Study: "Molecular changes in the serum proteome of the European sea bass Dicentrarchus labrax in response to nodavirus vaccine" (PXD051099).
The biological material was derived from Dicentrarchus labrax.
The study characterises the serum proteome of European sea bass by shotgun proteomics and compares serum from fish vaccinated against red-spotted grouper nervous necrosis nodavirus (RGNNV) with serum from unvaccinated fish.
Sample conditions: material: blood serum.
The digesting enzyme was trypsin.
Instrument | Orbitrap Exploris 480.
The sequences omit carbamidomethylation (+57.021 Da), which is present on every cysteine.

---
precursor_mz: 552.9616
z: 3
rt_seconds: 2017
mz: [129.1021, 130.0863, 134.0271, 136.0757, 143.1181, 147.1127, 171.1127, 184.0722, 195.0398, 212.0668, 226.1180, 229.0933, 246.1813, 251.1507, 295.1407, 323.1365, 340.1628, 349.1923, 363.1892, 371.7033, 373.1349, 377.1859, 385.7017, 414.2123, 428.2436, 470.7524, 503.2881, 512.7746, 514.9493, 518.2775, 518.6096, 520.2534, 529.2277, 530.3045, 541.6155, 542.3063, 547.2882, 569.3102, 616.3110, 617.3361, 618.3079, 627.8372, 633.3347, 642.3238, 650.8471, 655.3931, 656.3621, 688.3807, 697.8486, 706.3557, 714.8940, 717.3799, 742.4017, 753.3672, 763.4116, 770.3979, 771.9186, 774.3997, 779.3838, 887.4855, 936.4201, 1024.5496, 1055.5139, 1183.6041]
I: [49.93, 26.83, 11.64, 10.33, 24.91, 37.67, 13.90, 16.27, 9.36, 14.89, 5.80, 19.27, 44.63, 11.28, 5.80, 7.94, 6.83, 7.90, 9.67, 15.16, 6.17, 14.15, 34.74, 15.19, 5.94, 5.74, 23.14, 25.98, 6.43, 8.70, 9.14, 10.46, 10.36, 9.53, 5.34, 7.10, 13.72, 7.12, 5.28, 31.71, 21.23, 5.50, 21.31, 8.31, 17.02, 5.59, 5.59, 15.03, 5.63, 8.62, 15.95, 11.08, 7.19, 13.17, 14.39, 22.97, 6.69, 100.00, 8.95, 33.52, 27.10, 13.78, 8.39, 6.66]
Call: NNKYIHIGVDGAEVK
Reliability: very strong, 99%
Lower-ranked matches: -
Calculated monoisotopic mass: 1655.8631 Da
Explained intensity: 75%
Backbone bonds with an ion: 12 of 14
Source protein: Complement C3 (LOC127354389, A0A8C4HN87)
Measured neutral mass: 1655.863 Da
Residues the ladder does not order: G11-E13
Identified fragments:
129.10 → y1-H2O+
130.09 → y1-NH3+
136.08 → immonium Y
143.12 → IG-CO internal
147.11 → y1+
171.11 → IG internal
212.07 → b2-NH3+
229.09 → b2+
246.18 → y2+
251.15 → IH internal
340.16 → b3-NH3+
373.13 → DGAE internal
377.19 → b6-NH3++
385.70 → b6++
414.21 → YIH internal
428.24 → y4-H2O+
470.75 → b8++
503.29 → y5+
512.77 → y10++
514.95 → y14+++
520.25 → b4+
542.31 → KYIH internal
547.29 → p-NH3+++
569.31 → y11++
616.31 → b5-NH3+
618.31 → y6+
633.33 → b5+
650.85 → y12++
697.85 → b13-NH3++
706.36 → b13++
714.89 → y13++
717.38 → y7+
742.40 → a6+
753.37 → b6-NH3+
763.41 → y14-NH3++
770.40 → b6+
771.92 → y14++
774.40 → y8+
887.49 → y9+
1024.55 → y10+